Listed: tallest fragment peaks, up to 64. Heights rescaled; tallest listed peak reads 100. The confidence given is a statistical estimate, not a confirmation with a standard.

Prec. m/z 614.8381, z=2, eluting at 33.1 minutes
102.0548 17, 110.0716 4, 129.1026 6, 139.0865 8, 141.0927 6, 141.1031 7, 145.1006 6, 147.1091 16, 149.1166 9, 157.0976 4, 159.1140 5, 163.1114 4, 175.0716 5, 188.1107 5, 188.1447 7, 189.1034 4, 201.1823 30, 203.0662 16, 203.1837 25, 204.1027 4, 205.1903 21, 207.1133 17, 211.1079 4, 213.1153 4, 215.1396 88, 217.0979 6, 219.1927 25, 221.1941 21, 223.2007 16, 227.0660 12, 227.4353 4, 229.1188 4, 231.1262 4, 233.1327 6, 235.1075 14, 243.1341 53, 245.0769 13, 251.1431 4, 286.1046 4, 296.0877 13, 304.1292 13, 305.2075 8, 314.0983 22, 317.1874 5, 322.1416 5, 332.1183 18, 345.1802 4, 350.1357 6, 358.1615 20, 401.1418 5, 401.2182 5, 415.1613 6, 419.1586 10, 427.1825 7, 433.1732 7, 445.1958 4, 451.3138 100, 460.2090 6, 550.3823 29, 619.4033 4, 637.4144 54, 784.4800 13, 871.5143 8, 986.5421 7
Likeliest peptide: IEDSFSVK[iTRAQ8plex] (confidence 0.99)
Modifications: an iTRAQ 8-plex tag on K8
Calculated mass: 1227.6654 Da
Intensity explained: 56%
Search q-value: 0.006
Order not shown by the fragments: I1-E2
Peaks accounted for:
102.0548 17 "immonium E", 110.0716 4 "?", 129.1026 6 "?", 139.0865 8 "?", 141.0927 6 "?", 141.1031 7 "?", 145.1006 6 "?", 147.1091 16 "?", 149.1166 9 "?", 157.0976 4 "?", 159.1140 5 "?", 163.1114 4 "?", 175.0716 5 "int(DS-CO)", 188.1107 5 "?", 188.1447 7 "?", 189.1034 4 "?", 201.1823 30 "?", 203.0662 16 "int(DS)", 203.1837 25 "?", 204.1027 4 "?", 205.1903 21 "?", 207.1133 17 "int(SF-CO)", 211.1079 4 "?", 213.1153 4 "?", 215.1396 88 "a(2)", 217.0979 6 "int(SF-H2O)", 219.1927 25 "?", 221.1941 21 "?", 223.2007 16 "?", 227.0660 12 "int(ED-H2O)", 227.4353 4 "?", 229.1188 4 "?", 231.1262 4 "?", 233.1327 6 "?", 235.1075 14 "int(SF)", 243.1341 53 "b(2)", 245.0769 13 "int(ED)", 251.1431 4 "?", 286.1046 4 "?", 296.0877 13 "?", 304.1292 13 "?", 305.2075 8 "?", 314.0983 22 "?", 317.1874 5 "?", 322.1416 5 "?", 332.1183 18 "?", 345.1802 4 "?", 350.1357 6 "int(DSF)", 358.1615 20 "b(3)", 401.1418 5 "?", 401.2182 5 "?", 415.1613 6 "?", 419.1586 10 "?", 427.1825 7 "b(4)-H2O", 433.1732 7 "?", 445.1958 4 "b(4)", 451.3138 100 "y(1)", 460.2090 6 "?", 550.3823 29 "y(2)", 619.4033 4 "y(3)-H2O", 637.4144 54 "y(3)", 784.4800 13 "y(4)", 871.5143 8 "y(5)", 986.5421 7 "y(6)"

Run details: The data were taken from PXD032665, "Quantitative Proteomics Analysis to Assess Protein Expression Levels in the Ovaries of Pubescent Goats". The material is from Capra hircus. The sample: strain: Anhui white goat; material: ovary; itraq mix: prepubertal and pubertal ovaries. The proteins were cleaved with trypsin. For these measurements the instrument was Q Exactive HF.